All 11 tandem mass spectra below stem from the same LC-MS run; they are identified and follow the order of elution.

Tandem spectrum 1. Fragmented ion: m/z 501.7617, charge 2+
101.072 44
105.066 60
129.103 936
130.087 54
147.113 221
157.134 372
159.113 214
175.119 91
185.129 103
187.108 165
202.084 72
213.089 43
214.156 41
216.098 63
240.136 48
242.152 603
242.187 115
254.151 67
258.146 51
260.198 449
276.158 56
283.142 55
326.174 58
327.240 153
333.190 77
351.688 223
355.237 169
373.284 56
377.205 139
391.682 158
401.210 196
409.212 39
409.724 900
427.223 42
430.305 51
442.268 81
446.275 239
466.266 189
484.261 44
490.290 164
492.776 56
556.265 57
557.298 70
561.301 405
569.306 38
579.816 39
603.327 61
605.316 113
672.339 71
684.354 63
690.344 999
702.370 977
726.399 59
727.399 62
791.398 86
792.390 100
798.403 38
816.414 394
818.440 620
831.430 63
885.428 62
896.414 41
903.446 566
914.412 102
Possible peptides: {"VSNPDLTEK": 0.99}
Formula: C42H71N11O17 | Theoretical neutral mass: 1001.5029 Da | Explained intensity: 39% | Bonds covered: 8 of 8 | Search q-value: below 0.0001 | Taxon: Nitratidesulfovibrio vulgaris | Residues the ladder does not order: none
Interpreted peaks: 702.37: y6, 129.10: y1-H2O, 903.45: y8, 816.41: y7, 351.69: y6 2+, 147.11: y1, 159.11: a2, 187.11: b2, 490.29: y4, 377.21: y3, 605.32: y5, 684.35: y6-H2O, 885.43: y8-H2O, 326.17: int(PDL), 556.27: int(PDLTE), 276.16: y2, 283.14: b3-H2O, 130.09: y1-NH3, 258.15: y2-H2O, 427.22: int(PDLT), 798.40: y7-H2O
Likely interfering peptide: ALKEDLASR, charge 2, m/z 501.79; its peaks: 175.12: y1, 185.13: b2, 333.19: y3, 442.27: b4, 446.28: y4, 557.30: b5, 561.30: y5, 690.34: y6, 818.44: y7

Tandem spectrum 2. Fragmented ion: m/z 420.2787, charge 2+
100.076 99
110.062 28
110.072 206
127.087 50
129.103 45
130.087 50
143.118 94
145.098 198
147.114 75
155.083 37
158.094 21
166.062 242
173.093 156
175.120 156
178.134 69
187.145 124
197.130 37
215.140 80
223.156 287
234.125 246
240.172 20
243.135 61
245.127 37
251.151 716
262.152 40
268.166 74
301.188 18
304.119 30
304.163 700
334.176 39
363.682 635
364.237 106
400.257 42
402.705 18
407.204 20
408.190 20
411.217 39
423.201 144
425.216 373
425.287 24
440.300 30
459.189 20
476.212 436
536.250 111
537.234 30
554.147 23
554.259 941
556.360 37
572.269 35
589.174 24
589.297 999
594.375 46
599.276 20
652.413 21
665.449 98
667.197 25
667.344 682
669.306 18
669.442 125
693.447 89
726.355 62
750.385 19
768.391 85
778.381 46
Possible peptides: {"GLLRPGVK": 0.90}
Formula: C38H70N12O9 | Theoretical neutral mass: 838.5389 Da | Explained intensity: 8% | Bonds covered: 5 of 7 | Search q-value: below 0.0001 | Taxon: Nitratidesulfovibrio vulgaris | Residues the ladder does not order: G1-L2, P5-G6
Interpreted peaks: 669.44: y6, 665.45: a7, 143.12: a2, 693.45: b7, 147.11: y1, 130.09: y1-NH3, 594.38: b6, 129.10: y1-H2O, 400.26: y4, 556.36: y5, 440.30: b4, 652.41: y6-NH3
Likely interfering peptide: ATIEYSR, charge 2, m/z 420.22; its peaks: 173.09: b2, 175.12: y1, 262.15: y2, 425.22: y3, 554.26: y4, 667.34: y5, 768.39: y6

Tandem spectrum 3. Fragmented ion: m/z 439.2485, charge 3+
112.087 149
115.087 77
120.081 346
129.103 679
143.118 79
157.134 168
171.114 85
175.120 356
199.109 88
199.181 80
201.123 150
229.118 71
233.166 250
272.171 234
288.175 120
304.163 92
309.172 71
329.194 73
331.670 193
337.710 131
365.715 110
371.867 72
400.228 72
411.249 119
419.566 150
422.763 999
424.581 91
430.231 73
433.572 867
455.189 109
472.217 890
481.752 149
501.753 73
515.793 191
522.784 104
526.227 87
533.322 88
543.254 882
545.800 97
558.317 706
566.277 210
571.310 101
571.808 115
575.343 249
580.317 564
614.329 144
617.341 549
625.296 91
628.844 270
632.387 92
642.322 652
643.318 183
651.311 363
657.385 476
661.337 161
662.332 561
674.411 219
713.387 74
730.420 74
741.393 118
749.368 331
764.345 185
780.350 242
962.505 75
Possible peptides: {"READAVVFRPR": 0.99}
Formula: C57H94N20O16 | Theoretical neutral mass: 1314.7157 Da | Explained intensity: 60% | Bonds covered: 8 of 10 | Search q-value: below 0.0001 | Taxon: Nitratidesulfovibrio vulgaris | Residues the ladder does not order: A3-D4, F8-R9
Interpreted peaks: 422.76: y7 2+, 472.22: b4, 543.25: b5, 433.57: prec-NH3 3+, 558.32: y4-NH3, 642.32: b6, 580.32: y10 2+, 657.39: y5-NH3, 175.12: y1, 120.08: Imm-F, 575.34: y4, 272.17: y2, 674.41: y5, 515.79: y9 2+, 112.09: Imm-R-NH3, 614.33: a6, 337.71: y5 2+, 288.18: y4 2+, 411.25: y3-NH3, 741.39: b7, 571.81: y10-NH3 2+, 455.19: b4-NH3, 522.78: b9 2+, 571.31: b10 2+, 625.30: b6-NH3, 526.23: b5-NH3, 171.11: int(AV), 143.12: int(AV-CO), 329.19: a3

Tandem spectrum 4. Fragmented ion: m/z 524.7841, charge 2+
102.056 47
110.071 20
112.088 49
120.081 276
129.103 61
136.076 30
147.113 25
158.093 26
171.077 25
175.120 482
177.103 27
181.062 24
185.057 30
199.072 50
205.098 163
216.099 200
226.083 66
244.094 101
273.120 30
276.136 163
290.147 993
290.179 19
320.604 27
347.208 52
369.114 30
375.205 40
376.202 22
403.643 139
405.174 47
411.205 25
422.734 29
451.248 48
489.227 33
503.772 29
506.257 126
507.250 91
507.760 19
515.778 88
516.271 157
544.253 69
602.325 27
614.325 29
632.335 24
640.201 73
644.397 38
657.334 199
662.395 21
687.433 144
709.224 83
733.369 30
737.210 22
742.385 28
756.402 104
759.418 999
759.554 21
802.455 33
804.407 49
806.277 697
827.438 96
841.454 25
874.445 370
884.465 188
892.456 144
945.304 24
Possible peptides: {"FGAVLRDDR": 0.99}
Formula: C45H73N15O14 | Theoretical neutral mass: 1047.5461 Da | Explained intensity: 64% | Bonds covered: 7 of 8 | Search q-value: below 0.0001 | Taxon: Nitratidesulfovibrio vulgaris | Residues the ladder does not order: L5-R6
Interpreted peaks: 759.42: b7, 290.15: y2, 175.12: y1, 874.45: b8, 120.08: Imm-F, 657.33: y5-NH3, 884.47: y8-NH3, 205.10: b2, 276.14: b3, 516.27: prec-NH3 2+, 756.40: y6-NH3, 827.44: y7-NH3, 515.78: prec-H2O 2+, 544.25: y4-NH3, 347.21: a4, 112.09: Imm-R-NH3, 451.25: y8 2+, 405.17: y3, 375.21: b4, 644.40: b6, 273.12: y2-NH3, 422.73: y7 2+, 742.39: b7-NH3, 177.10: a2, 158.09: y1-NH3

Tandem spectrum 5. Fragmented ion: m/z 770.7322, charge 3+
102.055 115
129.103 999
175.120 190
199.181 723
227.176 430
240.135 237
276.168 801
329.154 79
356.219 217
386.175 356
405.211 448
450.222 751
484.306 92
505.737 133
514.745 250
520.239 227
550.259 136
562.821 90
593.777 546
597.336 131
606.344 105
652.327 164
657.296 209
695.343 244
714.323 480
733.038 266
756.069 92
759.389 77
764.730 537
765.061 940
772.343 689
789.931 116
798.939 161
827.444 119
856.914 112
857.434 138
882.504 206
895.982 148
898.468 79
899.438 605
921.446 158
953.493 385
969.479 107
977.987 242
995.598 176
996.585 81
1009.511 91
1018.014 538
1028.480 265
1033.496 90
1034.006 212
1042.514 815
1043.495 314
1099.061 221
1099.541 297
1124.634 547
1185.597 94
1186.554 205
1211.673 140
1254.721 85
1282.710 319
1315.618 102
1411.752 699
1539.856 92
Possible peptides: {"LLELERQLESAEKGGHDETR": 0.99}
Formula: C96H160N30O36 | Theoretical neutral mass: 2309.1612 Da | Explained intensity: 82% | Bonds covered: 18 of 19 | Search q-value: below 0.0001 | Taxon: Nitratidesulfovibrio vulgaris | Residues the ladder does not order: R6-Q7
Interpreted peaks: 765.06: prec-NH3 3+, 1042.51: y18 2+, 276.17: y2, 450.22: y8 2+, 199.18: a2, 1411.75: b12, 899.44: y8, 1124.63: b9, 593.78: y11 2+, 1018.01: b18 2+, 764.73: prec-H2O 3+, 714.32: y6, 405.21: y3, 227.18: b2, 953.49: b17 2+, 386.18: y7 2+, 1282.71: b11, 733.04: y19 3+, 1028.48: y9, 514.75: y9 2+, 695.34: y18 3+, 977.99: y17 2+, 520.24: y4, 1099.06: y19 2+, 356.22: b3, 1034.01: y18-NH3 2+, 657.30: y5, 882.50: b7, 1186.55: y11, 175.12: y1, 995.60: b8, 652.33: y17 3+, 798.94: b14 2+, 921.45: y16 2+, 895.98: b16 2+, 1211.67: b10, 550.26: y10 2+, 505.74: y9-H2O 2+, 597.34: b10-H2O 2+, 827.44: b15 2+, 789.93: b14-H2O 2+, 102.06: Imm-E, 856.91: y15 2+, 969.48: y17-NH3 2+, 606.34: b10 2+, 1539.86: b13, 1009.51: b18-NH3 2+, 1033.50: y18-H2O 2+, 562.82: b9 2+, 329.15: y5 2+

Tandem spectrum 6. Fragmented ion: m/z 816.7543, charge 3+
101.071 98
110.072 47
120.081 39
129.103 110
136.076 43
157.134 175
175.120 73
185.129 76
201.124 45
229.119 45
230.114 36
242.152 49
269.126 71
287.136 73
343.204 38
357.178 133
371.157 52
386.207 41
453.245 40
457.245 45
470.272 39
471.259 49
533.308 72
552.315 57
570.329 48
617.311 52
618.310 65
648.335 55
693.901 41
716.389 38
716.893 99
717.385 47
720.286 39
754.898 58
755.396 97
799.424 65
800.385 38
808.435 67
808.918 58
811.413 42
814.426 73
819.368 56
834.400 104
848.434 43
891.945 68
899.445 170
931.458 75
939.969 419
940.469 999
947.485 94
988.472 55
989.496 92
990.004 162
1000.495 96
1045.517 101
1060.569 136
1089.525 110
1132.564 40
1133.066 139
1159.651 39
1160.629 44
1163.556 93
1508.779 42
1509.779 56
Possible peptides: {"AIGTQVPSGEPDHVLIADDSASIR": 0.99}
Formula: C104H170N30O38 | Theoretical neutral mass: 2447.2292 Da | Explained intensity: 45% | Bonds covered: 11 of 23 | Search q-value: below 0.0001 | Taxon: Nitratidesulfovibrio vulgaris | Residues the ladder does not order: A1-I2, T4-Q5, P7-E10, P11-V14, A17-D18, S20-I23
Interpreted peaks: 939.97: y18 2+, 157.13: a2, 990.00: y19 2+ isotope, 1060.57: y10, 834.40: y8, 101.07: Imm-Q, 755.40: y14 2+ isotope, 947.49: y9, 989.50: y19 2+, 185.13: b2, 931.46: y18-NH3 2+, 175.12: y1, 287.14: int(GTQ), 533.31: y5, 269.13: int(GTQ-H2O), 799.42: b16-NH3 2+, 754.90: y14 2+, 552.32: b6-H2O, 1509.78: y14 isotope, 648.34: y6, 371.16: int(PSGE), 471.26: b5, 242.15: b3, 570.33: b6, 110.07: Imm-H, 201.12: int(SI), 1508.78: y14, 386.21: int(GTQV), 1132.56: y22 2+, 453.25: b5-H2O, 230.11: int(TQ)

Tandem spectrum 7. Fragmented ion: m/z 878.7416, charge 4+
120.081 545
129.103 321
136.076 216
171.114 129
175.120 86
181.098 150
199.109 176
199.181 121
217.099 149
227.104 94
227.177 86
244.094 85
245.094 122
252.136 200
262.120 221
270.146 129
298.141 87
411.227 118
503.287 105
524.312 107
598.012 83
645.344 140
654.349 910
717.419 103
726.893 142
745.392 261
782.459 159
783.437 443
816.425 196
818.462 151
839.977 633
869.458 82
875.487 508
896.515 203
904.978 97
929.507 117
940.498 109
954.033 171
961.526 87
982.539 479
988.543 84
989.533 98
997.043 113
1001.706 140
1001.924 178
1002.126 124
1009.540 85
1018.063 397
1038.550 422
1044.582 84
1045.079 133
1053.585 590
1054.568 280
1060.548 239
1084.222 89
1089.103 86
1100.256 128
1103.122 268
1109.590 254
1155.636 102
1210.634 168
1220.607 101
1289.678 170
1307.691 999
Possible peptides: {"LINSLKKDNEPAEILIDGAAVPTAYGTTIENLK": 0.90}
Formula: C156H259N39O52 | Theoretical neutral mass: 3510.8821 Da | Explained intensity: 72% | Bonds covered: 18 of 32 | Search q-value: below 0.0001 | Taxon: Methanococcus maripaludis | Residues the ladder does not order: N3-E10, P11-E13, T28-I29, E30-K33
Interpreted peaks: 1307.69: y12, 654.35: y12 2+, 839.98: b15 2+, 1053.59: b20 2+, 875.49: y8, 982.54: b18 2+, 783.44: b14 2+, 1038.55: y9, 1018.06: b19 2+, 129.10: y1-H2O, 1103.12: b21 2+, 1109.59: y10, 136.08: Imm-Y, 896.52: b16 2+, 252.14: int(PTA-H2O), 199.11: int(PT), 954.03: b17 2+, 1289.68: y12-H2O, 1210.63: y11, 818.46: y7, 181.10: int(PT-H2O), 726.89: b13 2+, 645.34: y12-H2O 2+, 1045.08: b20-NH3 2+, 171.11: int(AV), 270.15: int(PTA), 199.18: a2, 411.23: b4-NH3, 524.31: b5-NH3, 503.29: y4, 717.42: y6, 1155.64: b10, 227.10: int(EP), 298.14: int(EPA), 227.18: b2, 1009.54: b19-NH3 2+, 244.09: int(NE), 1044.58: b20-H2O 2+, 598.01: b16 3+

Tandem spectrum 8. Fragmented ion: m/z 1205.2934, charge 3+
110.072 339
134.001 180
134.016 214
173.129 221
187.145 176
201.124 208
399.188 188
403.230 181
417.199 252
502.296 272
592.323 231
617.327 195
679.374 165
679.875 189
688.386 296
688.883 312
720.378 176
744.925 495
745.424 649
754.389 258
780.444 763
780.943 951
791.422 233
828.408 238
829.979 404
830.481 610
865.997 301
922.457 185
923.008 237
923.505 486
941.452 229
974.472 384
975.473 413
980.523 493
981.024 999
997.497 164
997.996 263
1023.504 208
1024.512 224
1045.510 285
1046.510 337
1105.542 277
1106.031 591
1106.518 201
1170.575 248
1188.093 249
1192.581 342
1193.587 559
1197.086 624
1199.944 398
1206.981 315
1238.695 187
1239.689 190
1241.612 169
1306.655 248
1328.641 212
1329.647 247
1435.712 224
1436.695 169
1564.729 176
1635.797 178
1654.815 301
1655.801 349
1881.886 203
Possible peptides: {"TLPSVRPVMAVSHLAVADDPTQSAFTMAQGAAFAR": 0.90}
Formula: C158H253N45O48S2 | Theoretical neutral mass: 3612.8181 Da | Explained intensity: 51% | Bonds covered: 15 of 34 | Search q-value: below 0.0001 | Taxon: Nitratidesulfovibrio vulgaris | Residues the ladder does not order: T1-S12, A17-D18, P20-Q22, G30-R35
Interpreted peaks: 981.02: b19 2+ isotope, 780.94: b15 2+ isotope, 780.44: b15 2+, 745.42: b14 2+ isotope, 830.48: b16 2+ isotope, 744.93: b14 2+, 980.52: b19 2+, 923.51: b18 2+ isotope, 829.98: b16 2+, 110.07: Imm-H, 688.88: b13 2+ isotope, 1654.82: y16, 688.39: b13 2+, 1170.58: y11, 1329.65: y13 isotope, 923.01: b18 2+, 791.42: y8, 592.32: y6, 1024.51: y10 isotope, 1328.64: y13, 1023.50: y10, 1239.69: b12 isotope, 679.88: b13-NH3 2+, 1238.70: b12, 922.46: y9, 720.38: y7, 187.15: a2, 1241.61: y12, 679.37: b13-H2O 2+
Likely interfering peptide: TVSELGSTAEEIFAGYHDVQQK, charge 2, m/z 1205.09; its peaks: 201.12: b2, 403.23: y3, 417.20: b4, 502.30: y4, 617.33: y5, 754.39: y6, 974.47: y8, 1045.51: y9, 1192.58: y10

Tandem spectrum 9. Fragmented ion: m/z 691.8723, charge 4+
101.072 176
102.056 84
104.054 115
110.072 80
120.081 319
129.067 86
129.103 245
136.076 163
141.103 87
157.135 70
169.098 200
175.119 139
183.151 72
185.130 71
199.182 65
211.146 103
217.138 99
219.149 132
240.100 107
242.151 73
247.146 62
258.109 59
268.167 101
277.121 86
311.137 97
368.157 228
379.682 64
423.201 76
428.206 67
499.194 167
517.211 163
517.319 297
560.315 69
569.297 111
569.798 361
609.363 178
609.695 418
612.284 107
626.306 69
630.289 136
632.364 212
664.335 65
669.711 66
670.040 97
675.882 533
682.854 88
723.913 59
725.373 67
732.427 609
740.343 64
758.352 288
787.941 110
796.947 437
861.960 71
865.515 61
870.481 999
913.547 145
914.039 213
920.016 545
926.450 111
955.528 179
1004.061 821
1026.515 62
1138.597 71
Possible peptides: {"EQAGMLQPAVFELSTEPLLHLRER": 0.99}
Formula: C122H198N34O37S | Theoretical neutral mass: 2763.4378 Da | Explained intensity: 75% | Bonds covered: 13 of 23 | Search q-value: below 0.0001 | Taxon: Nitratidesulfovibrio vulgaris | Residues the ladder does not order: E1-Q2, A3-M5, T15-E16, P17-E23
Interpreted peaks: 870.48: y14 2+, 1004.06: y17 2+, 732.43: y12 2+, 920.02: y15 2+, 675.88: y11 2+, 796.95: y13 2+, 120.08: Imm-F, 517.32: y8 2+, 758.35: b7, 368.16: b4-H2O, 632.36: y10 2+, 169.10: int(PA), 955.53: y16 2+, 101.07: Imm-Q, 499.19: b5-H2O, 517.21: b5, 175.12: y1, 630.29: b6, 219.15: int(VF-CO), 104.05: Imm-M, 926.45: b9, 787.94: y13-H2O 2+, 240.10: b2-H2O, 612.28: b6-H2O, 211.15: int(PL), 268.17: int(PAV), 311.14: b3-H2O, 670.04: y17 3+ isotope, 141.10: int(PA-CO), 129.07: int(AG), 277.12: int(FE), 102.06: a1, 110.07: Imm-H, 242.15: int(LQ), 183.15: int(PL-CO), 861.96: y14-NH3 2+, 669.71: y17 3+, 740.34: b7-H2O, 247.15: int(VF), 258.11: b2, 723.91: y12-NH3 2+

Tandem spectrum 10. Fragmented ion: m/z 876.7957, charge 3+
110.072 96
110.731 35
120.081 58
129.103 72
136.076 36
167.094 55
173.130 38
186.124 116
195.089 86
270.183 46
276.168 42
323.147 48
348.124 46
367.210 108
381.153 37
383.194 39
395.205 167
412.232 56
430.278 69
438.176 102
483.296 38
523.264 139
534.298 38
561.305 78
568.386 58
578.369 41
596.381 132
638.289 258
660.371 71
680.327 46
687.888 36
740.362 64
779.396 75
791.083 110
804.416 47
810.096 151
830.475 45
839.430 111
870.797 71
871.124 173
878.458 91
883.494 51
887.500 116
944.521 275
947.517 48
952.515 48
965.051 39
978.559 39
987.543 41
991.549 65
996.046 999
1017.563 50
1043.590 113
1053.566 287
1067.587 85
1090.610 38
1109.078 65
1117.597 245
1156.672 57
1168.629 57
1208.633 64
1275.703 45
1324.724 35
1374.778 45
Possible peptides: {"SIGHQDPGATSTVFMLTALRDVVRG": 0.90}
Formula: C113H186N34O36S | Theoretical neutral mass: 2627.3490 Da | Explained intensity: 55% | Bonds covered: 7 of 24 | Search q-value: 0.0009 | Taxon: Nitratidesulfovibrio vulgaris | Residues the ladder does not order: S1-G3, G8-A9, T10-D21, V22-G25
Interpreted peaks: 996.05: y19 2+, 1053.57: y20 2+, 638.29: b6, 1117.60: y21 2+, 871.12: prec-NH3 3+, 395.21: b4, 523.26: b5, 791.08: y22 3+, 367.21: a4, 438.18: int(GHQD), 110.07: Imm-H, 195.09: int(GH), 870.80: prec-H2O 3+, 430.28: y4, 1109.08: y21-NH3 2+, 120.08: Imm-F, 167.09: int(GH-CO), 883.49: y16 2+, 323.15: int(GHQ), 947.52: y18 2+, 987.54: y19-NH3 2+, 173.13: a2, 381.15: int(HQD)
Likely interfering peptide: GVLLGGVPGVEPAEVVIVGGGIVGTNAAK, charge 3, m/z 877.18; its peaks: 270.18: b3, 561.31: y6, 596.38: b7, 660.37: y7, 830.48: y9, 887.50: y10, 944.52: y11, 978.56: b11, 1043.59: y12, 1156.67: y13, 1275.70: b14

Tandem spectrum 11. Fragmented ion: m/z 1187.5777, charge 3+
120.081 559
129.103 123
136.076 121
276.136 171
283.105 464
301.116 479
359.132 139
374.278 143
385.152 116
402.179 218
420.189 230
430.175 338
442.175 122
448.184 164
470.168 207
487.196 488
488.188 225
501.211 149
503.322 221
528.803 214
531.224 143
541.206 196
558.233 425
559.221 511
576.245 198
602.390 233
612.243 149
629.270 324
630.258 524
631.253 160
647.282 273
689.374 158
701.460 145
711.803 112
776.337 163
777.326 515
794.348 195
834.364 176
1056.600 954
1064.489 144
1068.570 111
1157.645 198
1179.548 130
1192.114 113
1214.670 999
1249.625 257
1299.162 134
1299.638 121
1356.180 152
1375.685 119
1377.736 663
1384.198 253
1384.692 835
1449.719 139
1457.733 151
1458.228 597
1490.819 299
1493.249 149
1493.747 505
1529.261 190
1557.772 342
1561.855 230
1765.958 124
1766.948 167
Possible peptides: {"EGNFGAAFGNVDENMLEGFALYGTPEEVVEKVK": 0.99}
Formula: C159H238N38O53S | Theoretical neutral mass: 3559.6817 Da | Explained intensity: 70% | Bonds covered: 17 of 32 | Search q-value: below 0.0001 | Taxon: Methanococcus maripaludis | Residues the ladder does not order: E1-N3, G5-A6, G9-V11, D12-E17, G18-F19, P25-E27, K31-K33
Interpreted peaks: 1214.67: y11, 1056.60: y9, 1377.74: y12, 120.08: Imm-F, 630.26: b7-NH3, 777.33: b8-NH3, 559.22: b6-NH3, 1493.75: y27 2+ isotope, 487.20: b5-H2O, 301.12: b3, 283.11: b3-H2O, 558.23: b6-H2O, 430.18: b4-H2O, 629.27: b7-H2O, 1490.82: y13, 647.28: b7, 1384.20: y25 2+, 602.39: y5, 420.19: a4, 1561.86: y14, 503.32: y4, 528.80: y9 2+, 576.25: b6, 1157.65: y10, 794.35: b8, 276.14: int(FGA), 1766.95: y16 isotope, 448.18: b4, 776.34: b8-H2O, 689.37: y12 2+, 1457.73: y26 2+, 1493.25: y27 2+, 701.46: y6, 1064.49: b11, 374.28: y3, 1765.96: y16, 129.10: y1-H2O, 136.08: Imm-Y, 1375.69: y25-NH3 2+

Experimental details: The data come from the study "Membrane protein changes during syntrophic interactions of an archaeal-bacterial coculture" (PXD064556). Species listed for the study: Nitratidesulfovibrio vulgaris str. Hildenborough and Methanococcus maripaludis S2. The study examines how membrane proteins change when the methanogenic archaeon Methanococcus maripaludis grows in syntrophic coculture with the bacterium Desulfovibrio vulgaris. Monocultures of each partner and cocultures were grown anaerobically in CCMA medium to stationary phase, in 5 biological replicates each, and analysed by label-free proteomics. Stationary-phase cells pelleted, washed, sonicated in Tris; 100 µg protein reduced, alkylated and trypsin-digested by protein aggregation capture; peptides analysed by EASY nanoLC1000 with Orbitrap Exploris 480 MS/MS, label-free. Conditions of this sample: material: whole cells; medium: CCMA medium, anaerobic, 37 °C; time: stationary phase. The protease used was trypsin. MS instrument: Orbitrap Exploris 480 | fragmentation: HCD.